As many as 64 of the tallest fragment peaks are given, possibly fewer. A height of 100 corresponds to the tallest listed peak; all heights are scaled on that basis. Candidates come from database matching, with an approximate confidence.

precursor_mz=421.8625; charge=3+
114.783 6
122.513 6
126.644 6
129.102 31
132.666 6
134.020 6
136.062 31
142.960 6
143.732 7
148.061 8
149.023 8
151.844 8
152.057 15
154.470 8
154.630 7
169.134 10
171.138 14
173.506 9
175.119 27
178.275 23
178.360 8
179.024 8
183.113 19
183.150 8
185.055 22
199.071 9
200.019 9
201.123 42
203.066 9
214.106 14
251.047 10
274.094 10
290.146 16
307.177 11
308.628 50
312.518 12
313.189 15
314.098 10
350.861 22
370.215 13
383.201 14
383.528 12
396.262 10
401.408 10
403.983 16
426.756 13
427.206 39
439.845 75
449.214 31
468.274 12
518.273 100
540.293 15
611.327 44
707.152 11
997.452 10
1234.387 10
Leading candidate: DDT[Phospho]LKAIHDR (99%)
Mods: phosphorylation on T3
Formula: C49H83N16O21P
Theoretical neutral mass: 1262.5656 Da
Precursor error: +0.0 ppm
Bonds covered: 7 of 9
Observed mass: 1262.566 Da
Order not fixed by the main ion series: D1-T3
Annotation:
175.119  y1
203.066  a2
214.106  y3++
290.146  y2
314.098  b3-H3PO4
370.215  y6++
426.756  y7++
427.206  y3
468.274  y8-H3PO4++
540.293  y4
611.327  y5

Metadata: The study covers Saccharomyces cerevisiae and Homo sapiens. Experimental condition: extract: phosphopeptides (Fe(III)-IMAC enrichment). Acquisition was done on Orbitrap Fusion Lumos.